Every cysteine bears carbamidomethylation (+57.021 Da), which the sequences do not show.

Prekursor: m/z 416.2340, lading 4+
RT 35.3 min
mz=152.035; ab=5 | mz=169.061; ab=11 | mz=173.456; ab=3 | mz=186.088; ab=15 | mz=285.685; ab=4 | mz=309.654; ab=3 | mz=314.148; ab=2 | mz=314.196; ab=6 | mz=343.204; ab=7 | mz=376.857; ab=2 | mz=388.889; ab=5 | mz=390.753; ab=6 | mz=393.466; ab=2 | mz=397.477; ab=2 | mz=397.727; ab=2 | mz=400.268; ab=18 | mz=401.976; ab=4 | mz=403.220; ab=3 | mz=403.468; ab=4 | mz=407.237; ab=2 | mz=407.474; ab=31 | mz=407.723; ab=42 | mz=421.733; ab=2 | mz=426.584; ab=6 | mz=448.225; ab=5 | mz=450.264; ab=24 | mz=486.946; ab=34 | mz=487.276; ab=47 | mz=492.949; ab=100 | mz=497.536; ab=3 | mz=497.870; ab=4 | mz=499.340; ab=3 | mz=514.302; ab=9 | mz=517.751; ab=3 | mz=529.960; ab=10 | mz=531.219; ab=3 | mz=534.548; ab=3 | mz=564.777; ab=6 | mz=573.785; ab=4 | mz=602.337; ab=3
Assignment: GQQALHPTQTTVPRK
Confidence: very high, 99%
Other candidates: none
Mods: none
Monoisotopic mass: 1660.9009 Da
Share of listed intensity explained: 47%
Protein match: Proline rich 36 (Prr36, E9PV26)
Location: 313-327
Protein's organism: Mus musculus
Observed mass: 1660.907 Da
Order taken from the database: P7-T11, P13-K15
Peaks accounted for:
400.27,y3
499.34,y4
514.30,y9++
343.20,y9+++
388.89,y10+++
426.58,y11+++
450.26,y12+++
492.95,y13+++
401.98,y14++++
186.09,b2
314.15,b3
169.06,b2-NH3
309.65,b6-NH3++
573.79,b11-NH3++

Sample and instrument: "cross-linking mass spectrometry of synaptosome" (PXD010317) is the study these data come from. The sample analysed here came from Mus musculus. Experimental condition: run type: fraction series; strain: C57BL/6; material: cerebellum; extract: synaptosome fraction; treatment: DSSO cross-linking; fraction: SCX fraction 19. Protein cleavage by trypsin. The measurements used LTQ Orbitrap Elite as the mass spectrometer and CID for fragmentation.